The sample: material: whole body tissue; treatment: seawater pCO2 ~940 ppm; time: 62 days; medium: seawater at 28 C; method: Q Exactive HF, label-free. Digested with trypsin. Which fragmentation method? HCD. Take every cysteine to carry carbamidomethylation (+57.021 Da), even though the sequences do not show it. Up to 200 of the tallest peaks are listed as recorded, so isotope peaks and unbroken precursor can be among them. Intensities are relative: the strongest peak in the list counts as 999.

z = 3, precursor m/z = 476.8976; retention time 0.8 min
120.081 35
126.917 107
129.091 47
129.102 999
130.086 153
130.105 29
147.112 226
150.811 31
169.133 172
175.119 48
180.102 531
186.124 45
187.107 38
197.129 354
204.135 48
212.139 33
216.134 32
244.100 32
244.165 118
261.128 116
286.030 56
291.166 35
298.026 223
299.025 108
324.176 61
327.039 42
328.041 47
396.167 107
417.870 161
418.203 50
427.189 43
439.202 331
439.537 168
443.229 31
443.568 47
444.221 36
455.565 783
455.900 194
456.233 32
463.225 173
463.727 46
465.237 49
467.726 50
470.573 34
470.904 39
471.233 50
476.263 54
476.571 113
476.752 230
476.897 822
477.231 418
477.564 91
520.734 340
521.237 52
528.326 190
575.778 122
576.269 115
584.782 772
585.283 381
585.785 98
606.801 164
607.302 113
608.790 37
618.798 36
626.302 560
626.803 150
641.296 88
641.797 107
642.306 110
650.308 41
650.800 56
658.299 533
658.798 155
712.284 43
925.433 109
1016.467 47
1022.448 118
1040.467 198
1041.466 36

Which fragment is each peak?
147.11 y(1) | 204.14 y(2) | 291.17 y(3) | 324.18 y(6)^2+ | 925.43 y(8) | 463.23 y(8)^2+ | 1040.47 y(9) | 520.73 y(9)^2+ | 584.78 y(10)^2+ | 658.30 y(11)^2+ | 439.20 y(11)^3+ | 261.13 b(2) | 641.80 b(11)^2+ | 129.10 y(1)-H2O | 130.09 y(1)-NH3 | 186.12 y(2)-H2O | 187.11 y(2)-NH3 | 1022.45 y(9)-H2O | 575.78 y(10)-H2O^2+ | 576.27 y(10)-NH3^2+ | 626.30 y(11)-CH4SO^2+ | 197.13 b(2)-CH4SO | 455.57 precursor-CH4SO^3+ | 476.90 precursor^3+ | 444.22 REAS internal | 130.11 y(1)-H2O isotope | 439.54 y(11)^3+ isotope | 455.90 precursor-CH4SO^3+ isotope | 456.23 precursor-CH4SO^3+ 2nd isotope | 463.73 y(8)^2+ isotope | 477.23 precursor^3+ isotope | 477.56 precursor^3+ 2nd isotope | 521.24 y(9)^2+ isotope | 585.28 y(10)^2+ isotope | 585.79 y(10)^2+ 2nd isotope | 626.80 y(11)-CH4SO^2+ isotope | 658.80 y(11)^2+ isotope | 1041.47 y(9) isotope

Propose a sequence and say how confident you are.
IM(ox)KDYDREASGK
Assignment confidence: almost certain, 99%